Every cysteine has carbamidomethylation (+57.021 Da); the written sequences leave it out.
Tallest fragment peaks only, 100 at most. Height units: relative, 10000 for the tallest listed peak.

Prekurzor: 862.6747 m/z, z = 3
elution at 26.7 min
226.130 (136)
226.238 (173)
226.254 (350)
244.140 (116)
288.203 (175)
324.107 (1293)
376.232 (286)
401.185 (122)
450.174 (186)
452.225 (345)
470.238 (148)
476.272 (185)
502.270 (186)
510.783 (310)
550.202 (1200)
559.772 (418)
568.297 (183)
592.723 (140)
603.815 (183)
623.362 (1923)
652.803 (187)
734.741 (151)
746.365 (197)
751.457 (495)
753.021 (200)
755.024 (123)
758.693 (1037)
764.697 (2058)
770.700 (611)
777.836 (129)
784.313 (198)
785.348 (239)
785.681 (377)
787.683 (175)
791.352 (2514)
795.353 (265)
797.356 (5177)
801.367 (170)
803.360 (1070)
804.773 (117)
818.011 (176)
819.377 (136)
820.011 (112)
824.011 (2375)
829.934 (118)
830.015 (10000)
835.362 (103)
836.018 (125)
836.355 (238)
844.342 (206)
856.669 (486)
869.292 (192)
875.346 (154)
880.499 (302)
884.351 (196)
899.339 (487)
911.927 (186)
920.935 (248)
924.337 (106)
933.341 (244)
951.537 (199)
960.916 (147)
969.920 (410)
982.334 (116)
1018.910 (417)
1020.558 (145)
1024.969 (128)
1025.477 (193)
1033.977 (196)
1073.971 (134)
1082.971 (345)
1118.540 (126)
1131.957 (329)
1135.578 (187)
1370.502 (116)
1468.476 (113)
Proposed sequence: RS[Phospho]PEPHDS[Phospho]SEADS[Phospho]AEKPTHIR, probability 60%; alternatively RS[Phospho]PEPHDSS[Phospho]EADS[Phospho]AEKPTHIR, probability 40%
Neutral mass: 2585.002 Da
Annotation, taking the likeliest candidate:
b2-98: 226.130
y2: 288.203
b2: 324.107
y6^2: 376.232
b7-98^2: 401.185
b7^2: 450.174
b4-98: 452.225
y8^2: 476.272
y9-98^2: 510.783
b4: 550.202
y9^2: 559.772
y10-98^2: 568.297
b10-98^2: 592.723
y11-98^2: 603.815
y5: 623.362
y11^2: 652.803
b12^2: 734.741
y6: 751.457
b6: 784.313
y14-98^2: 795.353
b7-98: 801.367
b14-98^2: 804.773
p-98^3: 830.015
y14^2: 844.342
p-18^3: 856.669
b15-98^2: 869.292
y7: 880.499
b7: 899.339
b16-98^2: 933.341
y8: 951.537
y17-98^2: 969.920
b16^2: 982.334
y17^2: 1018.910
y9-98: 1020.558
y19-98^2: 1082.971
y9: 1118.540
y19^2: 1131.957
y10-98: 1135.578
b12-98: 1370.502
b12: 1468.476

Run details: Sample origin: Arabidopsis thaliana. Digestion was done with trypsin. Spectra from Q Exactive, fragmentation method HCD.